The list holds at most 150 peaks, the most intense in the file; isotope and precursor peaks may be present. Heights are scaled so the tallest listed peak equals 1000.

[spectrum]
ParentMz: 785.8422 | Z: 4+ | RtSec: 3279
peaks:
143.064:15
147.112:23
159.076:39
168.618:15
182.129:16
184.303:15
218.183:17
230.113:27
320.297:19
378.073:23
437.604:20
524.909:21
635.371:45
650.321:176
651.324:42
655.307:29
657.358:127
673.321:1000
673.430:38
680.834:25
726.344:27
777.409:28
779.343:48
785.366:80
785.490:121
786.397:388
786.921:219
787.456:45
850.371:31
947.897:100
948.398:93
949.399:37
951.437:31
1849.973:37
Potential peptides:
  SAAAVDDHGPTTPHM[Oxidation]DM[Oxidation]QPPTTAEASTEDK, 0.60
Measured neutral mass: 3139.340 Da
Fragment ions: 947.897 b18^2+, 948.398 b18^2+ isotope, 779.343 y7, 159.076 b2, 850.371 y8, 951.437 y9, 230.113 b3, 147.112 y1

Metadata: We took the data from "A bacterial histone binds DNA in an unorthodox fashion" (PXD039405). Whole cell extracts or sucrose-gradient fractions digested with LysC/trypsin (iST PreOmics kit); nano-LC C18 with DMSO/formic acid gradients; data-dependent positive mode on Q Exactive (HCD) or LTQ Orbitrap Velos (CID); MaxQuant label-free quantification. Sample conditions: organism: Bdellovibrio bacteriovorus; material: cells; extract: whole cell extract; method: Q Exactive, HCD, 120 min gradient. The peptides result from digestion with trypsin. Fragmented using HCD.